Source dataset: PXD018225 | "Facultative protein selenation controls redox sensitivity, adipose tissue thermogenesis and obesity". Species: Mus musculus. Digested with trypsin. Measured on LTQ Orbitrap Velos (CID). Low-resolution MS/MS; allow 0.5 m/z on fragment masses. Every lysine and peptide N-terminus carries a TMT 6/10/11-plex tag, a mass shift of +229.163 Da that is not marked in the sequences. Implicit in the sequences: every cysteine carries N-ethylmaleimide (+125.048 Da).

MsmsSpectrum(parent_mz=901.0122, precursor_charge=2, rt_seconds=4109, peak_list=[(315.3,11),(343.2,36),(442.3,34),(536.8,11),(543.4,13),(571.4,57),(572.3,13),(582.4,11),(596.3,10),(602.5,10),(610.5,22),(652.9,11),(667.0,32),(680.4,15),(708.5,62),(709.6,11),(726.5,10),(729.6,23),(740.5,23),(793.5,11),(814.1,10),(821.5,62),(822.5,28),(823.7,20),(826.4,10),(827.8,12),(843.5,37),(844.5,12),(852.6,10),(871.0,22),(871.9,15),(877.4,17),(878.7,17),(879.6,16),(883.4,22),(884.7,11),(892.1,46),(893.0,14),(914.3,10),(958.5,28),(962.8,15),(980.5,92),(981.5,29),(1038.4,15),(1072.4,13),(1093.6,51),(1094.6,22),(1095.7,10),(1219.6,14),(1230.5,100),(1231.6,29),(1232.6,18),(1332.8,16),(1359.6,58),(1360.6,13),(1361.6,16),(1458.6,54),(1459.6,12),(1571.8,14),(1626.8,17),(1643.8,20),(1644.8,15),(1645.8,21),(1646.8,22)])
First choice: LVEHLHNFIFFR (prob. 0.99)
Modifications: only the fixed ones
Matched intensity: 72%
Backbone bonds with an ion: 11 of 11
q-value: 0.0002
Protein: ATP-binding cassette sub-family D member 3 (Abcd3, P55096)
Residues: 299-310
Order not fixed by the main ion series: none
Identified fragments: 315.3 is a1 | 343.2 is b1 | 442.3 is b2 | 536.8 is b7^2+ | 543.4 is a3 | 571.4 is b3 | 572.3 is b3 isotope | 582.4 is y4 | 610.5 is b8^2+ | 667.0 is b9^2+ | 680.4 is a4 or y10^2+ | 708.5 is b4 | 709.6 is b4 isotope | 740.5 is b10^2+ | 793.5 is a5 | 814.1 is b11^2+ | 821.5 is b5 | 822.5 is b5 isotope | 826.4 is y6-NH3 | 843.5 is y6 | 844.5 is y6 isotope | 892.1 is parent-H2O^2+ | 958.5 is b6 | 980.5 is y7 | 981.5 is y7 isotope | 1093.6 is y8 | 1094.6 is y8 isotope | 1219.6 is b8 | 1230.5 is y9 | 1231.6 is y9 isotope | 1332.8 is b9 | 1359.6 is y10 | 1360.6 is y10 isotope | 1458.6 is y11 | 1459.6 is y11 isotope | 1626.8 is b11